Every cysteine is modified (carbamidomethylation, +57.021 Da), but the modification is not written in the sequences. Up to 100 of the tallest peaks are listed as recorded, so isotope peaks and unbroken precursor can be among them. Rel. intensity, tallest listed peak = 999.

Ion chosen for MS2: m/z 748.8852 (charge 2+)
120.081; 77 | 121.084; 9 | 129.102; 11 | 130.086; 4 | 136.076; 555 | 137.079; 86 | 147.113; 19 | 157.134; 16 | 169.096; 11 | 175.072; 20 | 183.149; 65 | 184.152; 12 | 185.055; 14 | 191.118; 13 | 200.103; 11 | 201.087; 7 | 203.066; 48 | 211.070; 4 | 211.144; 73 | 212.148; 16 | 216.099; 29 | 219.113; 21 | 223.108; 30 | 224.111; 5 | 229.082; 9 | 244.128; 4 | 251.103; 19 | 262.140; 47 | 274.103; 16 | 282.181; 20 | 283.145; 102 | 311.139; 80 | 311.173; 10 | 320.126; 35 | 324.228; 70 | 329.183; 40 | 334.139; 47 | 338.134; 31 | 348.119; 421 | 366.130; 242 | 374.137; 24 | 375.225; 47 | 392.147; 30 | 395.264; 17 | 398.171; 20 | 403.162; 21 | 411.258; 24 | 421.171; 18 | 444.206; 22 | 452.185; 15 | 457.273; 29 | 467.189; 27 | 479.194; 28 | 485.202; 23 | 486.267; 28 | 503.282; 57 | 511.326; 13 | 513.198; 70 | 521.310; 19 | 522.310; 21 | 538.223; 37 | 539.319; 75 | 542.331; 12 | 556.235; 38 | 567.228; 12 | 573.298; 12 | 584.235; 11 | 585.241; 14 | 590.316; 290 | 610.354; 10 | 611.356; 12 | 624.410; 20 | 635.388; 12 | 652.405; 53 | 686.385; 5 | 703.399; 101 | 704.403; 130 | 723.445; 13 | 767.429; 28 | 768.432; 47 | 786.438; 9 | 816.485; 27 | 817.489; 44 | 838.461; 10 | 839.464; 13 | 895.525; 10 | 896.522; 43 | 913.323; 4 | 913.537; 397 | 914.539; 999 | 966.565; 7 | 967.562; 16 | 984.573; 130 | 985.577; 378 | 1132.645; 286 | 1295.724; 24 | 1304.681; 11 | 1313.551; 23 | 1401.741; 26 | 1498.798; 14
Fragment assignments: y1 +K = 147.11 | y2 +D = 262.14 | y3 +L = 375.23 | y4 +Q = 503.28 | y5 +S = 590.32 | y6 +L = 703.40 | y7 +I = 816.49 | y8 +P = 913.54 | y8 2+ = 457.27 | y9 +A = 984.57 | b2 +DS = 203.07 | b3 +Y = 366.13 | b4 +F = 513.20 | b5 +A = 584.24 | y1-H2O = 129.10 | y1-NH3 = 130.09 | y2-H2O = 244.13 | y8-H2O = 895.53 | y9-H2O = 966.57 | b2-H2O = 185.06 | b3-H2O = 348.12 | a2 = 175.07 | a3 = 338.13 | a4 = 485.20 | int(AP) = 169.10 | int(PI-CO) = 183.15 | int(FA-CO) = 191.12 | int(PI) = 211.14 | int(SQ) = 216.10 | int(FA) = 219.11 | int(SY-CO) = 223.11 | int(SY) = 251.10 | int(API) = 282.18 | int(YF-CO) = 283.15 | int(YF) = 311.14 | int(LSQ-H2O) = 311.17 | int(PIL) = 324.23 | int(LSQ) = 329.18 | int(APIL) = 395.26 | int(SYF) = 398.17 | int(PILS) = 411.26 | int(SQLD) = 444.21 | int(PILSQ) = 539.32 | int(PILSQL) = 652.41 | Imm-F = 120.08 | Imm-Y = 136.08 | Imm-F M+1 = 121.08 | Imm-Y M+1 = 137.08 | int(PI-CO) M+1 = 184.15 | int(PI) M+1 = 212.15 | int(SY-CO) M+1 = 224.11
Candidate: DSYFAPILSQLDK (prob. 0.50); alternatively DSYFAPIISQLDK (prob. 0.50)

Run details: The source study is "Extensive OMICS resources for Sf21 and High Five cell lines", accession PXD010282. Organisms in this study: Spodoptera frugiperda and Trichoplusia ni. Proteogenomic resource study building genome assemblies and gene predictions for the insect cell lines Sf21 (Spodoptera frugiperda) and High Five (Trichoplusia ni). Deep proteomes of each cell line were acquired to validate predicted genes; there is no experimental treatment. Conditions of this sample: strain: High Five; material: cells; extract: tryptic peptides, high pH reversed-phase prefractionated; method: MaxQuant Andromeda peak list, HCD FTMS. Proteins were digested with trypsin. Where isotope peaks gave a fragment's charge, it was converted to its singly charged m/z.